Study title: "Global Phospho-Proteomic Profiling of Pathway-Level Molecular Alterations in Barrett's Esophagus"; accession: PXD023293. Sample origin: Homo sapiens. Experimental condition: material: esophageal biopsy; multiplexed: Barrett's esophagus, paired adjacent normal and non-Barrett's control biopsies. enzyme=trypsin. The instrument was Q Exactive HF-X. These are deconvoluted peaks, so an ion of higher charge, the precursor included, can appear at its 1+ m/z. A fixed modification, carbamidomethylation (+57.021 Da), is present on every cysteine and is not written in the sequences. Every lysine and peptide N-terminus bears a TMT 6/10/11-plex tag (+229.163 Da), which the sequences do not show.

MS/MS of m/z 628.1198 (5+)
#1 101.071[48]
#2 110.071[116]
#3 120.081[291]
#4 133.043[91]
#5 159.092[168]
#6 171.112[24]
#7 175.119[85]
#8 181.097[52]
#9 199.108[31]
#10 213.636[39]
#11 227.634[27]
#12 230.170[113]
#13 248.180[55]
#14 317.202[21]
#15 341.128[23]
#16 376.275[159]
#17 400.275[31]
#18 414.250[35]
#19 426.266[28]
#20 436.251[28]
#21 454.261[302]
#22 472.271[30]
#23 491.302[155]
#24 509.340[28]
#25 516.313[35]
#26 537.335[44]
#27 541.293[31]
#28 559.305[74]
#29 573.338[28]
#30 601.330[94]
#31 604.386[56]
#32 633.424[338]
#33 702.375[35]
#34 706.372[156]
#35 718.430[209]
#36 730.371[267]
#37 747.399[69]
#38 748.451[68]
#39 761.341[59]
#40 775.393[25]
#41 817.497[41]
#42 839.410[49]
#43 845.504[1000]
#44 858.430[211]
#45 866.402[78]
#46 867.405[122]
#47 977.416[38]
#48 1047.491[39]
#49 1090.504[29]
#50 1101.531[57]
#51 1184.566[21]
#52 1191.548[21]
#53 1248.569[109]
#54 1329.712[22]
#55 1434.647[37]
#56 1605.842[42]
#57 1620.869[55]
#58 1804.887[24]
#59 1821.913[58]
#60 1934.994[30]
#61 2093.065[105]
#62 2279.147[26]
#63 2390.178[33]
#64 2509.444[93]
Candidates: {"SHFEQWGTLTDCVVMRDPN(deam)TKR": "99%"}
PTMs: deamidation on N19
Elemental formula: C130[13C]8H216N36[15N]2O41S2
Theoretical neutral mass: 3135.5636 Da
Error: -0.3 ppm
Share of listed intensity explained: 65%
Cleavages seen: 14 of 21
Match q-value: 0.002
Measured neutral mass: 3135.563 Da
Stretches of unproven order: T10-D11, C12-D17, T20-K21
Peak annotations:
#1 101.071[48] (imm Q)
#2 110.071[116] (imm H)
#3 120.081[291] (imm F)
#4 133.043[91] (imm C(cam))
#5 159.092[168] (imm W)
#6 171.112[24] (unassigned)
#7 175.119[85] (y1)
#8 181.097[52] (unassigned)
#9 199.108[31] (unassigned)
#10 213.636[39] (unassigned)
#11 227.634[27] (b2++)
#12 230.170[113] (cleaved tag)
#13 248.180[55] (unassigned)
#14 317.202[21] (b1)
#15 341.128[23] (unassigned)
#16 376.275[159] (unassigned)
#17 400.275[31] (unassigned)
#18 414.250[35] (y5-H2O++)
#19 426.266[28] (a2)
#20 436.251[28] (b2-H2O)
#21 454.261[302] (b2)
#22 472.271[30] (unassigned)
#23 491.302[155] (unassigned)
#24 509.340[28] (unassigned)
#25 516.313[35] (unassigned)
#26 537.335[44] (unassigned)
#27 541.293[31] (unassigned)
#28 559.305[74] (unassigned)
#29 573.338[28] (a3)
#30 601.330[94] (b3)
#31 604.386[56] (unassigned)
#32 633.424[338] (y3)
#33 702.375[35] (a4)
#34 706.372[156] (unassigned)
#35 718.430[209] (unassigned)
#36 730.371[267] (b4)
#37 747.399[69] (unassigned)
#38 748.451[68] (y4)
#39 761.341[59] (unassigned)
#40 775.393[25] (unassigned)
#41 817.497[41] (unassigned)
#42 839.410[49] (unassigned)
#43 845.504[1000] (y5)
#44 858.430[211] (b5)
#45 866.402[78] (unassigned)
#46 867.405[122] (unassigned)
#47 977.416[38] (unassigned)
#48 1047.491[39] (unassigned)
#49 1090.504[29] (unassigned)
#50 1101.531[57] (b7)
#51 1184.566[21] (b8-H2O)
#52 1191.548[21] (unassigned)
#53 1248.569[109] (unassigned)
#54 1329.712[22] (y9-NH3)
#55 1434.647[37] (unassigned)
#56 1605.842[42] (y11)
#57 1620.869[55] (unassigned)
#58 1804.887[24] (y13-NH3)
#59 1821.913[58] (y13)
#60 1934.994[30] (y14)
#61 2093.065[105] (y16)
#62 2279.147[26] (y17)
#63 2390.178[33] (y18-NH3)
#64 2509.444[93] (unassigned)